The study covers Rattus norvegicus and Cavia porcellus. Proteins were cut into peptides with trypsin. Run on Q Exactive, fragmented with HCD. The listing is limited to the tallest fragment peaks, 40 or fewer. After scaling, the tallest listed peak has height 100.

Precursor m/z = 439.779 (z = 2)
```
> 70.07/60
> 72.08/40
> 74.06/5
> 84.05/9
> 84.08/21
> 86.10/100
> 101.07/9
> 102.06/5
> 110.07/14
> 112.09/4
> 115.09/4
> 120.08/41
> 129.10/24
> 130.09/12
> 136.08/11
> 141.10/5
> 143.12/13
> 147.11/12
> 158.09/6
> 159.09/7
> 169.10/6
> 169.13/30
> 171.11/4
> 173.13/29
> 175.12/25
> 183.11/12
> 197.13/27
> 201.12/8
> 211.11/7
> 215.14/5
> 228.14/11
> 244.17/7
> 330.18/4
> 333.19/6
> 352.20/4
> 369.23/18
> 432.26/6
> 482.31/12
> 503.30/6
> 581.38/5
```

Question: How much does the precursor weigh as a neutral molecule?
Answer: A neutral mass of 877.543 Da follows from (m/z − 1.00728) × 2.

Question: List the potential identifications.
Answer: TVPVIPPR (prob. 0.99)

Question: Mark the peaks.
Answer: 175.12 -> y1+ +R, 369.23 -> y3+ +PP, 482.31 -> y4+ +I, 581.38 -> y5+ +V, 201.12 -> b2+ +TV, 158.09 -> y1-NH3+, 352.20 -> y3-NH3+, 183.11 -> b2-H2O+, 74.06 -> a1+, 173.13 -> a2+, 169.13 -> int(VP-CO), 197.13 -> int(VP), 70.07 -> imm(P), 72.08 -> imm(V), 86.10 -> imm(L/I), 112.09 -> imm(R-NH3)